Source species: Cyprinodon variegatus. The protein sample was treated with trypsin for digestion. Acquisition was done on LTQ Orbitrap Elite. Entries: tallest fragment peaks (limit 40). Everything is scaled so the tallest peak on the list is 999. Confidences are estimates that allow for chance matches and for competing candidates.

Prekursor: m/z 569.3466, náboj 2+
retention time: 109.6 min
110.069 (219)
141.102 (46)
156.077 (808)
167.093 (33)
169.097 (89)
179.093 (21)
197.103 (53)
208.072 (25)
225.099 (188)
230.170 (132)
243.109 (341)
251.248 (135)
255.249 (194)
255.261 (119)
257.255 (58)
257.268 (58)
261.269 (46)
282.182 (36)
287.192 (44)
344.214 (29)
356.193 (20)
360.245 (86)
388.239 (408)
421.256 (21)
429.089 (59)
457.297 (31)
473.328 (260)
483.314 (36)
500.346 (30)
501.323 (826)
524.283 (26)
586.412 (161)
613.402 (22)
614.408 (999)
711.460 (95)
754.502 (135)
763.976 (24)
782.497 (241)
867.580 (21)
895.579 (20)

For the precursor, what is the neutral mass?
Evaluating 2 × (m/z − 1.00728) gives 1136.679 Da.

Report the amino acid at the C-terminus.
H, histidine.

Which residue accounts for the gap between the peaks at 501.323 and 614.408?
That is a gap of 113.085, so it matches leucine or isoleucine (L/I) (residue mass 113.084).

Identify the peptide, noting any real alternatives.
(tmt)-GTILPALSH (firm)

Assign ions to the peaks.
156.077: y1 | 243.109: y2 | 356.193: y3 | 524.283: y5 | 287.192: b1 | 388.239: b2 | 501.323: b3 | 614.408: b4 | 711.460: b5 | 782.497: b6 | 895.579: b7 | 225.099: y2-H2O | 483.314: b3-H2O | 360.245: a2 | 473.328: a3 | 586.412: a4 | 754.502: a6 | 867.580: a7 | 141.102: PA-CO internal | 169.097: PA internal | 282.182: LPA internal | 110.069: H immonium | 230.170: whole tag